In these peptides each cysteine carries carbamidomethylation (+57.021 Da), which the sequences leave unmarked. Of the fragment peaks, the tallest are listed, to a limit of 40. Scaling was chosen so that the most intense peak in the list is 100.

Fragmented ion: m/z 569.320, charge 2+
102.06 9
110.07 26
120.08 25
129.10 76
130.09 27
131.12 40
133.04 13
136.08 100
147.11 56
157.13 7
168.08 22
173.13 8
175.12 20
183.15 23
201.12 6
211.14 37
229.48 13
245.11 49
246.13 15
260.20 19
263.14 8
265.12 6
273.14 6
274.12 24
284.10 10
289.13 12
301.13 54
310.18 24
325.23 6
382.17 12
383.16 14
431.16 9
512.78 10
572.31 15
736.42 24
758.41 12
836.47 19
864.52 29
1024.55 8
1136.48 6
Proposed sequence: ICKFTEVLK
Conf.: high
Modified residues: only the fixed ones
Chemical formula: C52H88N12O14S
Calculated mass: 1136.6264 Da
Intensity explained: 37%
Cleavages seen: 5 of 8
Stretches of unproven order: F4-V7
Fragment assignments:
147.11 y1
260.20 y2
736.42 y6
864.52 y7
1024.55 y8
512.78 y8^2+
274.12 b2
129.10 y1-H2O
130.09 y1-NH3
246.13 a2
102.06 imm E
120.08 imm F
133.04 imm C(cam)

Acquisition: The analysed material came from Mus musculus. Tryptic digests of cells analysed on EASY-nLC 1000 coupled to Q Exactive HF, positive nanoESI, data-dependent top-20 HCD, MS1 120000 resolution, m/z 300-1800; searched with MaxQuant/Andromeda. Proteolysis: trypsin. Analysis was carried out on Q Exactive HF. Processing: isotope clusters collapsed and converted to charge 1; other peaks left as measured.